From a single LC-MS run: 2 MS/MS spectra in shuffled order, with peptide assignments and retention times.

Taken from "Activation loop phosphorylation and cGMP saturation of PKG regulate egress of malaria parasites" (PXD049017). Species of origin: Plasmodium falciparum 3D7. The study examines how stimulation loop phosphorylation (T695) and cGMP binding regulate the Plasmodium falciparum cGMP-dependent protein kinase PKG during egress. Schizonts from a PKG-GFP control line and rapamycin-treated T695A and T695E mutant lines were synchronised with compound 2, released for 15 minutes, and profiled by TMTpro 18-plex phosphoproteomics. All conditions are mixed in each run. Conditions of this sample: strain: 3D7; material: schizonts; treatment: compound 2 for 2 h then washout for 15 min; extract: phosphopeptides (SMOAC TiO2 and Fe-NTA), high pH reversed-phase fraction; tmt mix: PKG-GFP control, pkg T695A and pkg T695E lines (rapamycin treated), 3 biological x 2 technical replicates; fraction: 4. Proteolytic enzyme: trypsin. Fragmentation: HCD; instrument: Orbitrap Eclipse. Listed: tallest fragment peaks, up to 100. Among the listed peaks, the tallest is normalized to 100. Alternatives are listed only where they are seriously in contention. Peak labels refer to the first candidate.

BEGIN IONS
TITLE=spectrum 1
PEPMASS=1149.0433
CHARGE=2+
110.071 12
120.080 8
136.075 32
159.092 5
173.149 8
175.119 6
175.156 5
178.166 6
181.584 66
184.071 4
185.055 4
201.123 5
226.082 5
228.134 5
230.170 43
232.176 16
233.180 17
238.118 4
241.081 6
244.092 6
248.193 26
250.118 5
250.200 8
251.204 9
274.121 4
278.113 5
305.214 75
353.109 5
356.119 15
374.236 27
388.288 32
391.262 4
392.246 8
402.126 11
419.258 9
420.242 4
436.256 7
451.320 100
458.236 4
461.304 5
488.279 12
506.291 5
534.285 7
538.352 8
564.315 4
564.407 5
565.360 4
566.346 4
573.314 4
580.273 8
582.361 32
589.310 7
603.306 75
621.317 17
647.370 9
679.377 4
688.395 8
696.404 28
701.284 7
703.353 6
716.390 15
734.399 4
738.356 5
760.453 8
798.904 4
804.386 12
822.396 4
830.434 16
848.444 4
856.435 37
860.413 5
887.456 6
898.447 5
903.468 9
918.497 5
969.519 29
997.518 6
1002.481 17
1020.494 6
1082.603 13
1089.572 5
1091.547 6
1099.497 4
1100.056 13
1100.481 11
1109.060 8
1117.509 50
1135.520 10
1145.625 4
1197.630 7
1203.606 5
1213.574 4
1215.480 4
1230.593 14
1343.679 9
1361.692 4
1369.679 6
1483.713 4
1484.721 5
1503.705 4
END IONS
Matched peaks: y1 +K[+304.2071] 451.320 | y2 +M 582.361 | y3 +N 696.404 | y4 +C[+57.0215] 856.435 | y5 +L 969.519 | y6 +I 1082.603 | y7 +D 1197.630 | y9 +GD 1369.679 | y10 +N 1483.713 | y11^2+ +I 798.904 | b3 +[+304.2071]-S[+79.9663]ND 701.284 | b8 1215.480 | y3-NH3 679.377 | b2-H3PO4 488.279 | b3-H3PO4 603.306 | b4-H3PO4 716.390 | b5-H3PO4 830.434 | b6-H3PO4 887.456 | b7-H3PO4 1002.481 | b8-H3PO4 1117.509 | b9-H3PO4 1230.593 | b10-H3PO4 1343.679 | b11-H3PO4 1503.705 | p-H3PO4^2+ 1100.056 | internal-IN 228.134 | internal-LC[+57.0215] 274.121 | internal-NGDD 402.126 | whole tag 305.214 | y10 13C 1484.721
Putative peptide: [+304.2071]-S[+79.9663]NDINGDDILC[+57.0215]NMK[+304.2071] (prob. 99%)
Retention time: 105.9 min

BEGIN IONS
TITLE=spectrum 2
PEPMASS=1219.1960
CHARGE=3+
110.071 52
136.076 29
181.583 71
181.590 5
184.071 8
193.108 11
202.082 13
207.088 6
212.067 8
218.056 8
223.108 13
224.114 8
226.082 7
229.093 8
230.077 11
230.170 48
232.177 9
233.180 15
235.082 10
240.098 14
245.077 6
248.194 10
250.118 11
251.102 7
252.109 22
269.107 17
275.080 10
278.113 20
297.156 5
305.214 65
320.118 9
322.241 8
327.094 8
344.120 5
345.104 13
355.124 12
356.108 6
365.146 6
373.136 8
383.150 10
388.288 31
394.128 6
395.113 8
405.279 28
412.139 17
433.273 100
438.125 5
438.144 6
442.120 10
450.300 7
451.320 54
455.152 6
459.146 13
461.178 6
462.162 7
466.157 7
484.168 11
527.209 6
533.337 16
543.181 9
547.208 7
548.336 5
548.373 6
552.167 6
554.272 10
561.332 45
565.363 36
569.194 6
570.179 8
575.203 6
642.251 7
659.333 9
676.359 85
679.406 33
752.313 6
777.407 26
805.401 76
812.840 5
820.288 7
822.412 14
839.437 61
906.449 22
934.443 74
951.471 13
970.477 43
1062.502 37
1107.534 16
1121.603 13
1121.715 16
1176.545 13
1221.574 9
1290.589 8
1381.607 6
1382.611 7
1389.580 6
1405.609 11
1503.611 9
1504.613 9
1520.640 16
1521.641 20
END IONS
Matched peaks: y1 +K[+304.2071] 451.320 | y2 +N 565.363 | y3 +N 679.406 | y4 +C[+57.0215] 839.437 | y5 +M 970.477 | y6 +H 1107.534 | y6^2+ 554.272 | y7 +N 1221.574 | y8 +C[+57.0215] 1381.607 | b1 +[+304.2071]-Q 433.273 | b2 +Q 561.332 | b3 +D 676.359 | b4 +E 805.401 | b5 +E 934.443 | b6 +Q 1062.502 | b7 +N 1176.545 | b8 +N 1290.589 | b9 +D 1405.609 | b10 +D 1520.640 | y2-NH3 548.336 | y4-NH3 822.412 | b3-NH3 659.333 | b10-NH3 1503.611 | a1 405.279 | a2 533.337 | a4 777.407 | a5 906.449 | internal-NS-H2O 184.071 | internal-NS 202.082 | internal-SY-CO 223.108 | internal-NH-CO 224.114 | internal-NN 229.093 | internal-ND 230.077 | internal-DE 245.077 | internal-YN-CO 250.118 | internal-SY 251.102 | internal-NH 252.109 | internal-HM 269.107 | internal-C[+57.0215]N 275.080 | internal-YN 278.113 | internal-NND 344.120 | internal-NDD 345.104 | internal-QDE-H2O 355.124 | internal-NSY 365.146 | internal-QDE 373.136 | internal-NHM 383.150 | internal-C[+57.0215]NH 412.139 | internal-NYC[+57.0215] 438.144 | internal-NNDD 459.146 | internal-C[+57.0215]NHM 543.181 | internal-YC[+57.0215]NH 575.203 | immonium H 110.071 | immonium Y 136.076 | whole tag 305.214 | y8 13C 1382.611 | b10-NH3 13C 1504.613 | b10 13C 1521.641
Putative peptide: [+304.2071]-QQDEEQNNDDINSYNYC[+57.0215]NHMC[+57.0215]NNK[+304.2071] (prob. 99%)
Retention time: 51.7 min